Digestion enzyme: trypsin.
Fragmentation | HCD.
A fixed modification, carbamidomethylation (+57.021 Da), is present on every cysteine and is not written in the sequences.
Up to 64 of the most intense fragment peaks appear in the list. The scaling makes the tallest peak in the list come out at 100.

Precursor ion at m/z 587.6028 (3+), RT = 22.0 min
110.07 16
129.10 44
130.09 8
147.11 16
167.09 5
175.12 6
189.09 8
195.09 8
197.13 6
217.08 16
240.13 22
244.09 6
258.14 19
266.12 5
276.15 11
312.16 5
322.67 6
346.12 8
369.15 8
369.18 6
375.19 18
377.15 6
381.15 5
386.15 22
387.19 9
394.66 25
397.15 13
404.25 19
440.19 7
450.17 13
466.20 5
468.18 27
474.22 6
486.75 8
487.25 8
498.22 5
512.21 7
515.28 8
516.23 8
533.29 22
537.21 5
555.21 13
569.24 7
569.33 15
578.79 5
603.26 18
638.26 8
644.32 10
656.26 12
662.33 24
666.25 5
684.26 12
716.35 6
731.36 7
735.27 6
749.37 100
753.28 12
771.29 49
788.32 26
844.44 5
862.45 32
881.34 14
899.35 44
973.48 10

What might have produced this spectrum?
SN(+0.98)GHASTDQLSEEKEK
Confidence: 99%

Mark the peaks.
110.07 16 imm. H
129.10 44 y1-18
130.09 8 y1-17
147.11 16 y1
167.09 5 internal GH-28
175.12 6 n/a
189.09 8 internal ST
195.09 8 internal GH
197.13 6 n/a
217.08 16 internal TD
240.13 22 n/a
244.09 6 internal DQ
258.14 19 y2-18
266.12 5 internal GHA
276.15 11 y2
312.16 5 n/a
322.67 6 y5-18^2
346.12 8 internal SEE
369.15 8 a4
369.18 6 internal EEK-18
375.19 18 y6^2
377.15 6 b8-18^2
381.15 5 internal N(+0.98)GHA
386.15 22 b8^2
387.19 9 internal EEK
394.66 25 n/a
397.15 13 b4
404.25 19 y3
440.19 7 a5
450.17 13 b9^2
466.20 5 n/a
468.18 27 b5
474.22 6 internal SEEK
486.75 8 y8-18^2
487.25 8 y8-17^2
498.22 5 n/a
512.21 7 n/a
515.28 8 y4-18
516.23 8 internal EEKE
533.29 22 y4
537.21 5 b6-18
555.21 13 b6
569.24 7 n/a
569.33 15 n/a
578.79 5 n/a
603.26 18 n/a
638.26 8 b7-18
644.32 10 y5-18
656.26 12 b7
662.33 24 y5
666.25 5 n/a
684.26 12 n/a
716.35 6 n/a
731.36 7 y6-18
735.27 6 n/a
749.37 100 y6
753.28 12 b8-18
771.29 49 b8
788.32 26 n/a
844.44 5 y7-18
862.45 32 y7
881.34 14 b9-18
899.35 44 b9
973.48 10 y8-17